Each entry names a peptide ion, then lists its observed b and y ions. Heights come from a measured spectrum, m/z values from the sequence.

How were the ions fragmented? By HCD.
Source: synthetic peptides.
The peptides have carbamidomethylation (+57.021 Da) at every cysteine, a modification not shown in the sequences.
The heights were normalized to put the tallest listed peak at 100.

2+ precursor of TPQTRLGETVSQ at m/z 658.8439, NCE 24
147.0764/38 "y(1)"
199.1077/5 "b(2)"
234.1084/100 "y(2)"
327.1663/2 "b(3)"
333.1768/7 "y(3)"
434.2245/7 "y(4)"
442.2352/3 "b(8)^2+"
492.7591/17 "b(9)^2+"
542.2933/22 "b(10)^2+"
559.7936/8 "y(10)^2+"
563.2672/2 "y(5)"
584.3151/8 "b(5)"
585.8093/27 "b(11)^2+"
608.3200/26 "y(11)^2+"
620.2886/4 "y(6)"
697.3992/7 "b(6)"
733.3727/5 "y(7)"
754.4206/3 "b(7)"
883.4632/12 "b(8)"
889.4738/3 "y(8)"
984.5109/11 "b(9)"
990.5214/7 "y(9)"
1083.5793/55 "b(10)"
1118.5801/5 "y(10)"
1170.6113/22 "b(11)"

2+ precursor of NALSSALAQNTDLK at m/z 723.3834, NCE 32
147.1128/10 "y(1)"
186.0873/71 "b(2)"
260.1969/13 "y(2)"
299.1714/75 "b(3)"
375.2238/8 "y(3)"
386.2034/12 "b(4)"
473.2354/1 "b(5)"
476.2715/12 "y(4)"
544.2725/7 "b(6)"
590.3144/24 "y(5)"
630.8433/1 "y(12)^2+"
657.3566/3 "b(7)"
718.3730/26 "y(6)"
728.3937/1 "b(8)"
789.4101/71 "y(7)"
902.4942/49 "y(8)"
973.5313/26 "y(9)"
1060.5634/47 "y(10)"
1147.5953/100 "y(11)"
1260.6794/22 "y(12)"

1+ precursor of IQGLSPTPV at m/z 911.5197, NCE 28
215.1390/100 "y(2)"
242.1499/18 "b(2)"
299.1714/25 "b(3)"
316.1867/9 "y(3)"
412.2554/12 "b(4)"
413.2395/60 "y(4)"
499.2875/21 "b(5)"
500.2715/32 "y(5)"
596.3402/5 "b(6)"
670.3770/5 "y(7)"
697.3879/26 "b(7)"
798.4356/2 "y(8)"

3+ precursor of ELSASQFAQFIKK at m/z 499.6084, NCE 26
147.1128/4 "y(1)"
243.1339/4 "b(2)"
275.2078/5 "y(2)"
367.7316/1 "y(6)^2+"
388.2918/1 "y(3)"
441.2658/5 "y(7)^2+"
505.2951/8 "y(8)^2+"
535.3602/4 "y(4)"
548.8111/66 "y(9)^2+"
584.3297/35 "y(10)^2+"
627.8457/100 "y(11)^2+"
663.4188/5 "y(5)"
684.3877/3 "y(12)^2+"
734.4559/10 "y(6)"
881.5244/15 "y(7)"
1096.6150/1 "y(9)"

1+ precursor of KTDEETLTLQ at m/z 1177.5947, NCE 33
147.0764/15 "y(1)"
230.1499/11 "b(2)"
260.1605/11 "y(2)"
345.1768/25 "b(3)"
361.2082/6 "y(3)"
474.2195/20 "b(4)"
474.2922/3 "y(4)"
603.2620/59 "b(5)"
704.3098/55 "b(6)"
817.3938/100 "b(7)"
918.4415/73 "b(8)"
1031.5255/60 "b(9)"

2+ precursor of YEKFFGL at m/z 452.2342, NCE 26
132.1019/36 "y(1)"
189.1234/32 "y(2)"
293.1132/31 "b(2)"
336.1918/10 "y(3)"
483.2602/8 "y(4)"
568.2766/10 "b(4)"
611.3552/100 "y(5)"
715.3450/18 "b(5)"
740.3978/89 "y(6)"
772.3665/24 "b(6)"

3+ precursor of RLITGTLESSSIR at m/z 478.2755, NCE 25
175.1190/9 "y(1)"
231.6372/2 "y(4)^2+"
275.1532/5 "y(5)^2+"
288.2030/7 "y(2)"
321.7003/5 "b(6)^2+"
375.2350/16 "y(3)"
378.2423/2 "b(7)^2+"
383.2765/7 "b(3)"
396.2165/3 "y(7)^2+"
442.7636/1 "b(8)^2+"
462.2671/29 "y(4)"
484.3242/7 "b(4)"
486.2797/1 "b(9)^2+"
541.3456/16 "b(5)"
549.2991/100 "y(5)"
642.3933/88 "b(6)"
678.3417/84 "y(6)"
755.4774/44 "b(7)"
791.4258/9 "y(7)"
884.5200/12 "b(8)"

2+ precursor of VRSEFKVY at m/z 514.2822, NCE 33
182.0812/18 "y(1)"
256.1768/3 "b(2)"
281.1496/17 "y(2)"
343.2088/2 "b(3)"
374.2110/9 "b(6)^2+"
409.2445/2 "y(3)"
423.7452/75 "b(7)^2+"
472.2514/29 "b(4)"
556.3130/1 "y(4)"
619.3198/68 "b(5)"
747.4148/100 "b(6)"
846.4832/7 "b(7)"

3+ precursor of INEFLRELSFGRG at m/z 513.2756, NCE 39
228.1343/10 "b(2)"
232.1404/1 "y(2)"
289.1619/8 "y(3)"
357.1768/2 "b(3)"
436.2303/10 "y(4)"
461.2487/8 "y(8)^2+"
517.7907/22 "y(9)^2+"
523.2623/24 "y(5)"
591.3250/34 "y(10)^2+"
636.3464/15 "y(6)"
655.8462/46 "y(11)^2+"
712.8677/100 "y(12)^2+"
765.3890/19 "y(7)"
902.4730/3 "b(7)"